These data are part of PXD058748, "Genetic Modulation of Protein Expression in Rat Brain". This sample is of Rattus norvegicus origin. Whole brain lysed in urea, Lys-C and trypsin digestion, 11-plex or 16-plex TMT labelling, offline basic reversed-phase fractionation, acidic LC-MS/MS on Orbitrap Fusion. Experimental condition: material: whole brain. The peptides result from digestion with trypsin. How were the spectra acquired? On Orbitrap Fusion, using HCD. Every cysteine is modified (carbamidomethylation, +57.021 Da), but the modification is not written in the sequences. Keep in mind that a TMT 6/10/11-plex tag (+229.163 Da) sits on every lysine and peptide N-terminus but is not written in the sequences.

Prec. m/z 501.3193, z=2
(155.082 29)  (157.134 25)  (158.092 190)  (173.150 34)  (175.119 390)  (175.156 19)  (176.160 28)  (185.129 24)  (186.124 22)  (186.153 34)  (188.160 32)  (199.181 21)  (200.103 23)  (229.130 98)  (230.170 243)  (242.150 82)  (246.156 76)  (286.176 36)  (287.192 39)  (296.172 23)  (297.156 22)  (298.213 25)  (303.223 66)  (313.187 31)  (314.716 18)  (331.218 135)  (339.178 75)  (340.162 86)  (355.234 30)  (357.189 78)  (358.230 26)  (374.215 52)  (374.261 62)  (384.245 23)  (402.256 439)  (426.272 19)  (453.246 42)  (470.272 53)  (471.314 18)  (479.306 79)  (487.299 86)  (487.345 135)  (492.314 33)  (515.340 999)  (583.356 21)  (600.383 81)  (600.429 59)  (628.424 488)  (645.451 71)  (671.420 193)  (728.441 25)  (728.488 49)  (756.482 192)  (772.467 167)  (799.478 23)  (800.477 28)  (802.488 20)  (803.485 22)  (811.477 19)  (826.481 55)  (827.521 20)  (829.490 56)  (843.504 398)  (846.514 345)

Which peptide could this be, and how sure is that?
TALLQAR (prob. 85%)

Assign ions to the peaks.
157.13	AL-28 internal
158.09	y1-17
175.12	y1
185.13	AL internal
200.10	QA internal
229.13	y2-17
230.17	whole tag
242.15	LQ internal
246.16	y2
298.21	ALL internal
303.22	a1
313.19	LQA internal
331.22	b1
355.23	LLQ internal
357.19	y3-17
374.22	y3
374.26	a2
384.25	b2-18
402.26	b2
426.27	ALLQ internal
470.27	y4-17
487.30	y4
487.35	a3
492.31	precursor-18^2
515.34	b3
583.36	y5-17
600.38	y5
600.43	a4
628.42	b4
671.42	y6
728.49	a5
756.48	b5
827.52	b6

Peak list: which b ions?
b1, b2, b3, b4, b5 and b6.

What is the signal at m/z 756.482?
The ion b5 gives the peak at m/z 756.482; it corresponds to the first 5 residues (TALLQ), charge 1+.

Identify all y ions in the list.
y1, y2, y3, y4, y5 and y6.

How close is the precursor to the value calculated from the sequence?
We calculate m/z 501.3189, so the error is +0.8 ppm.